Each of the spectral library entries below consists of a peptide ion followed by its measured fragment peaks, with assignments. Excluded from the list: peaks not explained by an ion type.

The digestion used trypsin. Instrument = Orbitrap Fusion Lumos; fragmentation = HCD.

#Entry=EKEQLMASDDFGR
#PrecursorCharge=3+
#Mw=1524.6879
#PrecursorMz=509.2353
m/z, Intensität, Zuordnung
767.330, 100.0, y7
696.293, 80.9, y6
379.208, 49.0, y3
494.235, 43.2, y4
609.261, 37.5, y5
610.318, 24.6, b5-H2O
898.369, 18.8, y8
628.328, 17.4, b5
497.234, 14.6, b4-H2O
749.319, 11.3, y7-H2O
175.118, 10.9, y1
741.358, 10.7, b6-H2O
232.140, 10.6, y2
240.134, 10.1, b2-H2O
515.245, 7.9, b4
203.066, 7.1, int. SD
369.176, 6.0, b3-H2O
759.369, 4.9, b6
830.406, 4.7, b7
258.144, 4.5, b2
678.280, 4.5, y6-H2O
348.650, 4.3, y6 2+
Confidence in the match: high

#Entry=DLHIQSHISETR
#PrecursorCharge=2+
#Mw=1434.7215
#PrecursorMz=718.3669
m/z, Intensität, Zuordnung
957.473, 100.0, y8
366.177, 86.9, b3
1070.555, 73.2, y9
604.312, 53.0, y10 2+
829.419, 43.6, y7
479.261, 31.4, b4
709.860, 29.1, parent-NH3 2+
492.239, 26.6, y4
251.149, 20.3, int. LH
660.856, 18.5, y11 2+
276.167, 18.1, y2
742.382, 17.1, y6
939.462, 15.4, y8-H2O
Confidence in the match: high

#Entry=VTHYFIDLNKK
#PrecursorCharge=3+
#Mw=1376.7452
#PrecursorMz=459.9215
m/z, Intensität, Zuordnung
147.112, 100.0, y1
617.360, 85.1, y5
120.080, 83.7, imm(F)
129.102, 80.5, y1-H2O
201.123, 75.4, b2
136.075, 71.8, imm(Y)
389.250, 63.0, y3
130.086, 59.6, y1-NH3
501.246, 50.4, b4
648.314, 44.8, b5
173.128, 40.3, a2
502.335, 30.6, y4
Confidence in the match: high